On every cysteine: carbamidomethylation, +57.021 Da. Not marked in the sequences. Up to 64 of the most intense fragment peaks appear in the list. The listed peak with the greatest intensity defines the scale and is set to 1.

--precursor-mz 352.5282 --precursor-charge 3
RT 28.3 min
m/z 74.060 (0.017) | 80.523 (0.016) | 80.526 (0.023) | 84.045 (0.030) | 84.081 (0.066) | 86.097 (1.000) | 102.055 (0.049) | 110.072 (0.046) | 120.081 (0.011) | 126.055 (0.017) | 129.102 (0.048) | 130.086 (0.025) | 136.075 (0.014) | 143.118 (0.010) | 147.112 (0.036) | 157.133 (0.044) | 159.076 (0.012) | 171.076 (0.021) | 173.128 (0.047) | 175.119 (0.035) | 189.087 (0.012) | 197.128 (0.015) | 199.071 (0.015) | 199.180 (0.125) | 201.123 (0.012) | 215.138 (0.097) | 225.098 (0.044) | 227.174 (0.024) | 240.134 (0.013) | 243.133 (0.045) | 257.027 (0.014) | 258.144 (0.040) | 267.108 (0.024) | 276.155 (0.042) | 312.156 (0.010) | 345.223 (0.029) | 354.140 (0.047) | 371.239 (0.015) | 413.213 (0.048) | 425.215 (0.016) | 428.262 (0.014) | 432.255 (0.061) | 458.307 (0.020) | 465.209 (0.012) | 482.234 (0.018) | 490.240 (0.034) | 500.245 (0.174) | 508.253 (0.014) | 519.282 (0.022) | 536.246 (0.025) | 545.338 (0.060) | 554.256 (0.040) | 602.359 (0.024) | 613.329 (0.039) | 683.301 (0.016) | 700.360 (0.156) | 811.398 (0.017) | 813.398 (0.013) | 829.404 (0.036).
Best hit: LLESISHEK (confidence 0.99)
Modifications: none
Molecular formula: C46H78N12O16
Bonds covered: 7 of 8
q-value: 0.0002
Protein match: Putative tropomodulin (G4VJX4)
Residues: 279-287
Peak assignments: y1^2 (74.060), imm(E-H2O) (84.045), imm(K-NH3) (84.081), imm(L/I) (86.097), imm(E) (102.055), imm(H) (110.072), y1-H2O (129.102), y1-NH3 (130.086), y1 (147.112), SI-CO internal (173.128), a2 (199.180), SI internal (201.123), LE-CO internal (215.138), SH internal (225.098), b2 (227.174), LE internal (243.133), y2-H2O (258.144), HE internal (267.108), y2 (276.155), SHE internal (354.140), y3 (413.213), SISH internal (425.215), y4-H2O (482.234), y4 (500.245), y5 (613.329), y6 (700.360), y7-H2O (811.398), y7 (829.404)

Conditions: The sample was obtained from Schistosoma mansoni. Recorded for this sample: material: esophageal fragment of adult worm; time: adult, 45 days after mouse infection. Digestion was done with trypsin. Acquisition was done on Q Exactive HF.